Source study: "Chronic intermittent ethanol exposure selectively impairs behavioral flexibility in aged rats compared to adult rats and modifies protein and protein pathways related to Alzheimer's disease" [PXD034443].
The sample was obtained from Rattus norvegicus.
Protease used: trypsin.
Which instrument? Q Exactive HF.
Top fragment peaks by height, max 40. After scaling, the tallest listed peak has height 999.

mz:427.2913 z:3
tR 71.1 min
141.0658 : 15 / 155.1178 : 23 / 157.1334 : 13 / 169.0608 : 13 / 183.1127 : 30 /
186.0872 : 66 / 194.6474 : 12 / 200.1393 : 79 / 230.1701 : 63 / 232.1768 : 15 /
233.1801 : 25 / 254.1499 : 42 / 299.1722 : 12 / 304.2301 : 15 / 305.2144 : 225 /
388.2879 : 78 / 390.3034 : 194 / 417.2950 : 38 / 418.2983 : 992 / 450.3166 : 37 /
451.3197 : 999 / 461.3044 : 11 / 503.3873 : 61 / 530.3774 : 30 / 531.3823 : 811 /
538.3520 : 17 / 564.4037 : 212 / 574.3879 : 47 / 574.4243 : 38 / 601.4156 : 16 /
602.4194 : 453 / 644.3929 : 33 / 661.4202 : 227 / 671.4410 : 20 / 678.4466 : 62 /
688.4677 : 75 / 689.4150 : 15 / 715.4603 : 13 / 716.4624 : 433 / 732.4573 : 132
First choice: [+304.2071]-LLAGAVK[+304.2071]
Match confidence: moderate
Neutral mass: 1278.852 Da
Ions assigned: 299.1722 int AGAV, 305.2144 whole tag, 390.3034 a1, 418.2983 b1, 451.3197 y1, 503.3873 a2, 531.3823 b2, 574.4243 a3, 602.4194 b3, 661.4202 y4-NH3, 678.4466 y4, 732.4573 y5-NH3